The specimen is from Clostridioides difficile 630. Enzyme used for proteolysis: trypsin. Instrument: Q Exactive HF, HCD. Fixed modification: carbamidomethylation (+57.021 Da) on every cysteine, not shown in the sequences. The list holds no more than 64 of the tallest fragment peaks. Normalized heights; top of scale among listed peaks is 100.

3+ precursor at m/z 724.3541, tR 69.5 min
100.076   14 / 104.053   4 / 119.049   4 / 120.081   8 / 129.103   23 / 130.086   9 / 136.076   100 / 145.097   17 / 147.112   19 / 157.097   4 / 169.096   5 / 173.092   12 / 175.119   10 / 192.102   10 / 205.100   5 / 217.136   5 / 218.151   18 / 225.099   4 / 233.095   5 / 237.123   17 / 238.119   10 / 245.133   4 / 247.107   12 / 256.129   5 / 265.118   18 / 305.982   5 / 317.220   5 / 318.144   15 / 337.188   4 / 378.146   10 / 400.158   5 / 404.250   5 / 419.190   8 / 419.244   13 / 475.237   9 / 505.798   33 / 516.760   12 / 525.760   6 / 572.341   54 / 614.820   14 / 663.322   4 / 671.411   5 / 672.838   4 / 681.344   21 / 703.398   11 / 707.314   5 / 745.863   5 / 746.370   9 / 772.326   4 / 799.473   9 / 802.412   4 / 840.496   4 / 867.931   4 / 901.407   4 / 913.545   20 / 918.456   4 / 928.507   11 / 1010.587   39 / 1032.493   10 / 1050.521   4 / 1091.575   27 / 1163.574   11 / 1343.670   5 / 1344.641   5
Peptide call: ATYTMIFDHYEQVPASVAK (confident, 99%)
Precursor mass error: -0.0 ppm; Bonds covered: 17 of 18; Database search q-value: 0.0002; Source protein: Elongation factor G (fusA, Q18CF4); Observed mass: 2170.040 Da; Residues the ladder does not order: P14-A15
Peaks accounted for: 104.053 -> imm. M, 120.081 -> imm. F, 129.103 -> y1-H2O, 130.086 -> y1-NH3, 136.076 -> imm. Y, 145.097 -> a2, 147.112 -> y1, 169.096 -> int PA, 173.092 -> b2, 205.100 -> int TM-CO, 217.136 -> int MI-CO, 218.151 -> y2, 233.095 -> int TM, 237.123 -> int TY-CO, 238.119 -> int PAS-H2O, 245.133 -> int MI, 247.107 -> int TY-H2O, 256.129 -> int PAS, 265.118 -> int TY, 317.220 -> y3, 318.144 -> b3-H2O, 404.250 -> y4, 419.190 -> b4-H2O, 572.341 -> y6, 614.820 -> y11++, 663.322 -> b6-H2O, 671.411 -> y7, 745.863 -> y13++, 799.473 -> y8, 802.412 -> y14++, 867.931 -> y15++, 918.456 -> y16++, 928.507 -> y9, 1050.521 -> y18++, 1091.575 -> y10, 1343.670 -> y12